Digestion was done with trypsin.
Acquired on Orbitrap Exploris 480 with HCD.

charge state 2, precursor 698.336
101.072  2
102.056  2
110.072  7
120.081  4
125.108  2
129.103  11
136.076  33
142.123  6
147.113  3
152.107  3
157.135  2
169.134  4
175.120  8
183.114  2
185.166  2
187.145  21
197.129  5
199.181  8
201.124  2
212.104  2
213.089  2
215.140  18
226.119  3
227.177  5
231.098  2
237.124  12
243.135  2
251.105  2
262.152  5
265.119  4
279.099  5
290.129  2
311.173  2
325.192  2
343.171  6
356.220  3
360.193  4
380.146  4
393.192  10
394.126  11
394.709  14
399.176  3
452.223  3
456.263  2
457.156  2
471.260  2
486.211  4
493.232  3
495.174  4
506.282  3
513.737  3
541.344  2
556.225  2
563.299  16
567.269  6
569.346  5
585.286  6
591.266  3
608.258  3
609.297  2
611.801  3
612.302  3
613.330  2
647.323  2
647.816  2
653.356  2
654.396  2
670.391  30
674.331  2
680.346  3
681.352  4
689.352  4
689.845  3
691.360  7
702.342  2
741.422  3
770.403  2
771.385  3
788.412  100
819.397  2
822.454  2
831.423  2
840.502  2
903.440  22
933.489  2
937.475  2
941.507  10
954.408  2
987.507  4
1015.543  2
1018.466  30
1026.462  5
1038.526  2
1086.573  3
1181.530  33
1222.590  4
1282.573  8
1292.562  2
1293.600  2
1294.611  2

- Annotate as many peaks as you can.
  * 175.12 = y1+ +R
* 262.15 = y2+ +S
* 393.19 = y3+ +M
* 506.28 = y4+ +L
* 563.30 = y5+ +G
* 691.36 = y6+ +Q
* 788.41 = y7+ +P
* 394.71 = y7++
* 903.44 = y8+ +D
* 452.22 = y8++
* 1018.47 = y9+ +D
* 1181.53 = y10+ +Y
* 591.27 = y10++
* 1282.57 = y11+ +T
* 215.14 = b2+ +LT
* 493.23 = b4+ +YD
* 608.26 = b5+ +D
* 674.33 = y6-NH3+
* 770.40 = y7-H2O+
* 771.39 = y7-NH3+
* 197.13 = b2-H2O+
* 360.19 = b3-H2O+
* 187.15 = a2+
* 213.09 = int. DP
* 226.12 = int. PQ
* 237.12 = int. TY-CO
* 251.11 = int. YD-CO
* 265.12 = int. TY
* 279.10 = int. YD
* 380.15 = int. TYD
* 394.13 = int. YDD
* 495.17 = int. TYDD
* 101.07 = Imm-Q
* 136.08 = Imm-Y

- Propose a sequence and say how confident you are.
    LTYDDPQGLMSR - 99%

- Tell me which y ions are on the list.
  y1, y2, y3, y4, y5, y6, y7, y8, y9, y10 and y11.